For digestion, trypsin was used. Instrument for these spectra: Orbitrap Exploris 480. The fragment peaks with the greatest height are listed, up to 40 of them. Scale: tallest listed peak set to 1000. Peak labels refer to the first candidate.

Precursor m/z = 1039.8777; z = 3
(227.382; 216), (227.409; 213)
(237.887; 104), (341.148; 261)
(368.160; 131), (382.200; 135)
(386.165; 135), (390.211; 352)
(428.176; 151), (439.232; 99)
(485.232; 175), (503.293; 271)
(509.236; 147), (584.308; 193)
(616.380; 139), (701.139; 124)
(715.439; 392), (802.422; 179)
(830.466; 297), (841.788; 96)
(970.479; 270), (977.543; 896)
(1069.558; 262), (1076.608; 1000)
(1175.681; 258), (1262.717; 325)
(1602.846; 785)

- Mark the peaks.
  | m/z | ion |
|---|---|
| 390.21 | y3 +SQR |
| 503.29 | y4 +I |
| 616.38 | y5 +I |
| 715.44 | y6 +V |
| 830.47 | y7 +D |
| 977.54 | y8 +F |
| 1076.61 | y9 +V |
| 1175.68 | y10 +V |
| 1262.72 | y11 +S |
| 1602.85 | y14 +PNE |
| 386.17 | b4 |
| 485.23 | b5 +V |
| 584.31 | b6 +V |
| 970.48 | b10 |
| 1069.56 | b11 +V |
| 368.16 | b4-H2O |
| 341.15 | internal-EPN |
| 428.18 | internal-PNES |

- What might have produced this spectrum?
  EAGQVVLSDAVFGIEPNESVVFDVIISQR (0.99)

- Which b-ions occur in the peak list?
  b4, b5, b6, b10 and b11.

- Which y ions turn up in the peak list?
  y3, y4, y5, y6, y7, y8, y9, y10, y11 and y14.